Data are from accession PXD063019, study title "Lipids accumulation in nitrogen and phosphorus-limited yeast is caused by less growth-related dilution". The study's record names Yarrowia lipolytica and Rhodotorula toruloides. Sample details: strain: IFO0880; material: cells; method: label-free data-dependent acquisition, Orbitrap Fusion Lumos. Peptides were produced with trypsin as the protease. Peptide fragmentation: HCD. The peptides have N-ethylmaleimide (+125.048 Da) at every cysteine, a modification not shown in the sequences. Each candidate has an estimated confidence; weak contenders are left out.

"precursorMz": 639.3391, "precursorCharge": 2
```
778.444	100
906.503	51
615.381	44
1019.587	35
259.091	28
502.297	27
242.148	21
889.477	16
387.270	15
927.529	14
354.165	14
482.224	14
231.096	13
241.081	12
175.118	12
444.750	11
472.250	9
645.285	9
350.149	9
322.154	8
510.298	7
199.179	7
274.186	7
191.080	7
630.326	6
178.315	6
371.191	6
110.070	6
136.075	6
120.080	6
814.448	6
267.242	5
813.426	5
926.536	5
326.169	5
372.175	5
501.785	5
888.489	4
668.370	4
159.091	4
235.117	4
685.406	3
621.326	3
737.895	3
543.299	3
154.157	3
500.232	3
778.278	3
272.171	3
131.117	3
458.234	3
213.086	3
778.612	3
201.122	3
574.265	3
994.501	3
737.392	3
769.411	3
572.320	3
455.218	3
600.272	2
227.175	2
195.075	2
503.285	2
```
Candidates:
1. EELQYLDLVR (confidence 0.99)
Share of listed intensity explained: 72% | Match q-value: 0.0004 | Precursor neutral mass: 1276.664 Da
Explained peaks:
```
778.444	100 = y6
906.503	51 = y7
615.381	44 = y5
1019.587	35 = y8
259.091	28 = b2
502.297	27 = y4
242.148	21 = internal LQ
889.477	16 = y7-17
387.270	15 = y3
927.529	14 = unassigned
354.165	14 = b3-18
482.224	14 = b4-18
231.096	13 = a2
241.081	12 = b2-18
175.118	12 = y1
444.750	11 = y7-18^2
472.250	9 = unassigned
645.285	9 = b5-18
350.149	9 = unassigned
322.154	8 = unassigned
510.298	7 = y8^2
199.179	7 = unassigned
274.186	7 = y2
191.080	7 = unassigned
630.326	6 = unassigned
178.315	6 = unassigned
371.191	6 = internal ELQ
110.070	6 = unassigned
136.075	6 = imm Y
120.080	6 = unassigned
814.448	6 = unassigned
267.242	5 = unassigned
813.426	5 = unassigned
926.536	5 = unassigned
326.169	5 = unassigned
372.175	5 = b3
501.785	5 = y8-17^2
888.489	4 = y7-18
668.370	4 = unassigned
159.091	4 = unassigned
235.117	4 = unassigned
685.406	3 = unassigned
621.326	3 = unassigned
737.895	3 = unassigned
543.299	3 = unassigned
154.157	3 = unassigned
500.232	3 = b4
778.278	3 = unassigned
272.171	3 = unassigned
131.117	3 = unassigned
458.234	3 = unassigned
213.086	3 = unassigned
778.612	3 = unassigned
201.122	3 = unassigned
574.265	3 = unassigned
994.501	3 = unassigned
737.392	3 = unassigned
769.411	3 = unassigned
572.320	3 = unassigned
455.218	3 = unassigned
600.272	2 = unassigned
227.175	2 = unassigned
195.075	2 = unassigned
503.285	2 = unassigned
```